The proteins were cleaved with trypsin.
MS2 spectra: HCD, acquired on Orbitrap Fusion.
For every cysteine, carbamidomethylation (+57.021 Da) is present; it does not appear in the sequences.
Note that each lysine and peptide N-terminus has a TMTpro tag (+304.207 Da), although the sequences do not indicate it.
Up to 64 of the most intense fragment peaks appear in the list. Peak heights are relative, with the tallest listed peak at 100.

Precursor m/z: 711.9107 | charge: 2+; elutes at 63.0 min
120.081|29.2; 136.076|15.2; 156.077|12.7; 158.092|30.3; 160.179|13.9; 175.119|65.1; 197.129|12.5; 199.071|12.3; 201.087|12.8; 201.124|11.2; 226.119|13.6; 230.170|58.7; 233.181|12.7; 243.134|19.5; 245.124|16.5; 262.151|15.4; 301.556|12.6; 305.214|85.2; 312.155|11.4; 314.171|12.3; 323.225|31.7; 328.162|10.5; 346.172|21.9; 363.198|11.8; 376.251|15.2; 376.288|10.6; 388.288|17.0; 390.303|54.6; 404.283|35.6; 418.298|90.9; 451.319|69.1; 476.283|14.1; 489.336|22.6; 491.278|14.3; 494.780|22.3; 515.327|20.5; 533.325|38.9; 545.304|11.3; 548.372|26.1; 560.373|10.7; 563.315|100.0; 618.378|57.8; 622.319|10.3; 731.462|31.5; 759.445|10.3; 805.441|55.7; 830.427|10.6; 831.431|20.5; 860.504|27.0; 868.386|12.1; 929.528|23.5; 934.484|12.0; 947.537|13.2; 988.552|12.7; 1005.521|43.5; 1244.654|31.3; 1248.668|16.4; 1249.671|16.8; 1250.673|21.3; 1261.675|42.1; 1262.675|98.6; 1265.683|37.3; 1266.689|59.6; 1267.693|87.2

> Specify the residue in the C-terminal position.
That is arginine (R).

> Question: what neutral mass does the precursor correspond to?
M = (m/z − 1.00728) × 2 = 1421.807 Da.

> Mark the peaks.
y1-NH3 158.092 | y1 175.119 | y2-NH3 245.124 | y2 262.151 | tag ion 305.214 | internal AEL 314.171 | y3-NH3 346.172 | y3 363.198 | a1 390.303 | b1 418.298 | y4 476.283 | b2 489.336 | y5-H2O 545.304 | y5 563.315 | b3 618.378 | b4 731.462 | y7 805.441 | b5 860.504 | b6-H2O 929.528 | y8 934.484 | b6 947.537 | y9 1005.521

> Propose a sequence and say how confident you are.
IAELESLTSR - 99%

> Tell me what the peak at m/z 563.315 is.
m/z 563.315 represents y5, namely the last 5 residues (SLTSR), charge 1+.

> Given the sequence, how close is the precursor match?
Error +1.3 ppm vs. calculated m/z 711.9098.